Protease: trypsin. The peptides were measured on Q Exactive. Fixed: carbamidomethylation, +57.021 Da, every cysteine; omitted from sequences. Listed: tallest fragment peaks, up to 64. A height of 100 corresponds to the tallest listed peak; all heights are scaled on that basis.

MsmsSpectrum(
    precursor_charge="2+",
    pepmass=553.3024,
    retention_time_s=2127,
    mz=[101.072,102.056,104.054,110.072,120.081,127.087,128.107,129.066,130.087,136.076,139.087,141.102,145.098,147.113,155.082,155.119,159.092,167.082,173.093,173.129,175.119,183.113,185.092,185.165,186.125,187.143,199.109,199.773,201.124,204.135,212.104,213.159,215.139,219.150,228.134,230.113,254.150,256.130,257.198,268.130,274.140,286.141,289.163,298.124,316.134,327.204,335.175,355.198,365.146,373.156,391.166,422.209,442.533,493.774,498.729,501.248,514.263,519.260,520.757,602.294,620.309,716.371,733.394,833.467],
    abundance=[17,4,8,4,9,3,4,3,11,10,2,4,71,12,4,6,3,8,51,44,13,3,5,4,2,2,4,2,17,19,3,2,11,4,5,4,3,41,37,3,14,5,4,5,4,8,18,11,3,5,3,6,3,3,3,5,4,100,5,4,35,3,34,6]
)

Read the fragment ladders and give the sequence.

A neutral mass of 1104.590 Da follows from the precursor at m/z 553.3024 with charge 2+.

Series: y; read from: C-terminus; start: water plus a proton (19.018):
y1 147.113: +128.095 = K
y2 204.135: +57.022 = G
y3 335.175: +131.040 = M
y4 422.209: +87.034 = S
y5 519.260: +97.051 = P
y6 620.309: +101.049 = T
y7 733.394: +113.085 = L/I
Last y ion to whole peptide (MH+): 372.20 = an unread stretch

Reading the b ions from the N-terminus, with a proton (1.007) as the start:
b2 173.093: +172.086 = perhaps A + T (order unknown)
b3 274.140: +101.047 = T

Across the two ladders, b 274.140 to the complement of y 733.394: 99.07 = V

Partial sequence: (172.086 Da)TVLTPSMGK. Read L as L or I.

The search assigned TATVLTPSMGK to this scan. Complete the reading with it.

TA weighs 172.085, for the gap of 172.086.
Its calculated mass is 1104.585 Da, and the precursor gives 1104.590.

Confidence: high, 99%
Annotation: M immonium at 104.054, y_1-NH3 at 130.087, a_2 at 145.098, y_1 at 147.113, b_2-H2O at 155.082, internal PS-H2O at 167.082, b_2 at 173.093, internal TV-CO at 173.129, internal TV-H2O at 183.113, internal PS at 185.092, internal VL-CO at 185.165, y_2-H2O at 186.125, internal LT-CO at 187.143, internal TP at 199.109, internal TV at 201.124, y_2 at 204.135, internal VL at 213.159, internal LT at 215.139, b_3-H2O at 256.130, internal TPS-H2O at 268.130, b_3 at 274.140, internal TPS at 286.141, internal PSM-H2O at 298.124, internal PSM at 316.134, y_3 at 335.175, b_4-H2O at 355.198, internal PSMG at 373.156, y_4 at 422.209, y_10-H2O++ at 493.774, y_5-H2O at 501.248, y_5 at 519.260, y_6-H2O at 602.294, y_6 at 620.309, y_7-NH3 at 716.371, y_7 at 733.394